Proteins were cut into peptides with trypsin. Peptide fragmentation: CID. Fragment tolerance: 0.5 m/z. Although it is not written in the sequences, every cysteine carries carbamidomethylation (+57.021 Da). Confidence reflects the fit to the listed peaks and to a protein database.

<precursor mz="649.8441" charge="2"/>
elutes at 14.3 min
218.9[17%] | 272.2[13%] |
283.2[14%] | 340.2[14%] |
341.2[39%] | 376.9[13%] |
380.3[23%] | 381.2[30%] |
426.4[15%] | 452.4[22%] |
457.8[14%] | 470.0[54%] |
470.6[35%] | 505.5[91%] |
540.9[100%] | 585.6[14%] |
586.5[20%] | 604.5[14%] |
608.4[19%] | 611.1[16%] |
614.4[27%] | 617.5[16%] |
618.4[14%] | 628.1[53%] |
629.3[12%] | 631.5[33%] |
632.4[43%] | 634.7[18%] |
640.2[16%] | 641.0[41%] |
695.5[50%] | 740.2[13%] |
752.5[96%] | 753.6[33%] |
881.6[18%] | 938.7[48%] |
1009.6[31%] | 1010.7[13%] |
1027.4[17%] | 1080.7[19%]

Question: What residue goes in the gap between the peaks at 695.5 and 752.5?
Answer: Between the peaks lies a gap of 57.0, matching glycine (G), for which the residue mass is 57.0.

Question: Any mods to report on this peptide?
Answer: None.

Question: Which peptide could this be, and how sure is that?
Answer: AFAAGEGPKPTPR, 0.99

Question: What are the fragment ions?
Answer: y2 or b3-H2O 272.2 | y7++ 376.9 | y4-H2O 452.4 | y9++ 470.0 | y4 470.6 | y10++ 505.5 | y11++ 540.9 | b7-H2O 586.5 | b7 604.5 | y12++ 614.4 | precursor-H2O++ 641.0 | y6 695.5 | y7 752.5 | y7 isotope 753.6 | y8 881.6 | y9 938.7 | y10 1009.6 | y10 isotope 1010.7 | b11 1027.4 | y11 1080.7

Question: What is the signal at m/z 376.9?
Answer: m/z 376.9 represents y7++, namely the last 7 residues (GPKPTPR), charge 2+.

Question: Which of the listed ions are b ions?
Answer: b7 and b11.

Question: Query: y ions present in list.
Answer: y4, y6, y7, y8, y9, y10, y11 and y12.

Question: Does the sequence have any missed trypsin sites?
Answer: There are none.